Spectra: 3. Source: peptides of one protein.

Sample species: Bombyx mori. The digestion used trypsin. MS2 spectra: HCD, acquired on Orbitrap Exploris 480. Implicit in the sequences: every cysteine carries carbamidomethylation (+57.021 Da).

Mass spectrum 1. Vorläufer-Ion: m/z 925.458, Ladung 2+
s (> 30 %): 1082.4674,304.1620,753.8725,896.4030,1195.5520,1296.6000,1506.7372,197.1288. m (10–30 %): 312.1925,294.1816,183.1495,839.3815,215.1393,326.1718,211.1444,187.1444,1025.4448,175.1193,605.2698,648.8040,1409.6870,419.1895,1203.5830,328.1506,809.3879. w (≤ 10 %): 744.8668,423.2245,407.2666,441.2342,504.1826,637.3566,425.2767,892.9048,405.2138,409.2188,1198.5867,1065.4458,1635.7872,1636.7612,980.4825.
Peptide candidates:
1. ITEPLTLGEGPHWDER (firm)
Fragment ions: {"y1": 175.1193, "internal PL-CO": 183.1495, "a2": 187.1444, "b2-H2O": 197.1288, "internal PL": 211.1444, "b2": 215.1393, "internal PLT-H2O": 294.1816, "y2": 304.1620, "internal PLT": 312.1925, "b3-H2O": 326.1718, "internal TEP": 328.1506, "y3": 419.1895, "b4-H2O": 423.2245, "internal PLTL": 425.2767, "b4": 441.2342, "y4": 605.2698, "b6-H2O": 637.3566, "y11^2+": 648.8040, "y13-H2O^2+": 744.8668, "y13^2+": 753.8725, "y14-H2O^2+": 809.3879, "y6": 839.3815, "y7": 896.4030, "y8": 1025.4448, "y9-NH3": 1065.4458, "y9": 1082.4674, "y10": 1195.5520, "y11": 1296.6000, "y12": 1409.6870, "y13": 1506.7372, "y14": 1635.7872}

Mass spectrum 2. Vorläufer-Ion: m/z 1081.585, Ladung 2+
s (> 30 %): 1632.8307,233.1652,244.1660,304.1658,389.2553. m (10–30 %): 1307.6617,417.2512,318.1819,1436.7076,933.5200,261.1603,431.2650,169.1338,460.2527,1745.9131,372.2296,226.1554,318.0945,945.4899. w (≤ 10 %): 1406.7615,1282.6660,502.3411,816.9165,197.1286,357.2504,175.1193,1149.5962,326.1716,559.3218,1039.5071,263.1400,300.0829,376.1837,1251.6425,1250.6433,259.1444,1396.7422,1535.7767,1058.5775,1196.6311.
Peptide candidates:
1. VGFILPVEGTTDQFVVGVER (good)
Fragment ions: {"internal PV-CO": 169.1338, "y1": 175.1193, "internal PV": 197.1286, "b3": 304.1658, "internal GFI": 318.1819, "internal PVE": 326.1716, "a4": 389.2553, "b4": 417.2512, "internal GFIL": 431.2650, "y4": 460.2527, "y5": 559.3218, "y15^2+": 816.9165, "y8": 933.5200, "y10": 1149.5962, "y11": 1250.6433, "y11 isotope": 1251.6425, "y12": 1307.6617, "y13": 1436.7076, "y14": 1535.7767, "y15": 1632.8307, "y16": 1745.9131}
Likely also present: FIDDSYDEDNDIGTFVISHIGSEDSLLPK, 3+, precursor 1081.17. Ions: y2 244.1660, b2 261.1603, y3 357.2504, y9 945.4899, y10 1058.5775, y12 1282.6660

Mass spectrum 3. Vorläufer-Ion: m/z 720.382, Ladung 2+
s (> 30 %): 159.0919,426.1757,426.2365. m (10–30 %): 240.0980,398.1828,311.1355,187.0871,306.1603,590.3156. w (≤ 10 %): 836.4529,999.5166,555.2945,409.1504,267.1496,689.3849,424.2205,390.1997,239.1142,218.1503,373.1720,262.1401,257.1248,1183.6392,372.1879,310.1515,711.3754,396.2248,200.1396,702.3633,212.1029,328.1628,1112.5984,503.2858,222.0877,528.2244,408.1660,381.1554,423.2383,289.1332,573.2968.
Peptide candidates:
1. QQALYFVSIQDK (firm)
Fragment ions: {"b2-H2O": 239.1142, "b2-NH3": 240.0980, "b2": 257.1248, "y2": 262.1401, "b3-H2O": 310.1515, "b3-NH3": 311.1355, "b3": 328.1628, "y3-H2O": 372.1879, "y3-NH3": 373.1720, "y3": 390.1997, "b4-H2O": 423.2383, "b4-NH3": 424.2205, "y4": 503.2858, "y5": 590.3156, "y6": 689.3849, "parent-H2O^2+": 711.3754, "y7": 836.4529, "y8": 999.5166, "y9": 1112.5984, "y10": 1183.6392}

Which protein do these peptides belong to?
Regucalcin (101745878, A0A8R2APY2).

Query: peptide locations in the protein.
ITEPLTLGEGPHWDER (8-23), QQALYFVSIQDK (24-35), VGFILPVEGTTDQFVVGVER (56-75).

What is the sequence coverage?
48 of 306 residues (16%).